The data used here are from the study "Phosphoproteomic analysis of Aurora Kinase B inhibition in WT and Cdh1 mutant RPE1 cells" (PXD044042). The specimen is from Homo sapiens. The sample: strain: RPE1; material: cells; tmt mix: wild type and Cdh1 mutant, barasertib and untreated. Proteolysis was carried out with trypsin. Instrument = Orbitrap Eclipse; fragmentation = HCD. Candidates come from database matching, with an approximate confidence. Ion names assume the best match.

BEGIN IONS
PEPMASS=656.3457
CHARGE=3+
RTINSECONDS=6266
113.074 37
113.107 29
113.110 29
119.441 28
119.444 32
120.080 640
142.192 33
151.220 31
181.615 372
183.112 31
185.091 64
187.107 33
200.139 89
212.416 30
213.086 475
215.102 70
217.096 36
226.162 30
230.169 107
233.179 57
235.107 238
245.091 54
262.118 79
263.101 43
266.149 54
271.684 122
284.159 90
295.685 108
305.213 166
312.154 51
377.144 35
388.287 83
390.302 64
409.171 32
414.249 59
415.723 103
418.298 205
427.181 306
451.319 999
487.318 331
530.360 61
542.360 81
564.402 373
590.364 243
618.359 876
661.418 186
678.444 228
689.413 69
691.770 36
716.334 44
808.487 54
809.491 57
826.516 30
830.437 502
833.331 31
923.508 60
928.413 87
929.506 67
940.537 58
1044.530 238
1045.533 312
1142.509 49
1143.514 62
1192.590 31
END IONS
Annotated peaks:
ion	m/z
y1	451.32
b3-H3PO4	618.36
Imm-F	120.08
b5-H3PO4	830.44
int(PD)	213.09
y2	564.40
b2-H3PO4	487.32
int(PDVD)	427.18
int(DF-CO)	235.11
b7-H3PO4	1044.53
y3	678.44
b1	418.30
y3-NH3	661.42
cleaved tag	305.21
b5	928.41
int(FN)	262.12
int(DV)	215.10
b6-H3PO4	929.51
a1	390.30
int(PD-CO)	185.09
b7 isotope	1143.51
y5-NH3	923.51
y5	940.54
y4-NH3	808.49
int(PDV)	312.15
b7	1142.51
b3	716.33
int(DF)	263.10
int(DFN)	377.14
int(DV-CO)	187.11
y1++	226.16
Proposed peptide: (+304.21)-IS(+79.97)MPDVDFNLK(+304.21)
Probability: 99%
PTMs: a TMTpro tag on the N-terminus, phosphorylation on S2 and a TMTpro tag on K11
Elemental formula: C73[13C]14H142N15[15N]4O27PS
Monoisotopic mass: 1966.0132 Da
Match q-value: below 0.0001
Source protein: Neuroblast differentiation-associated protein AHNAK (AHNAK, Q09666)
Precursor neutral mass: 1966.015 Da
Order not fixed by the main ion series: S2-M3, P4-D5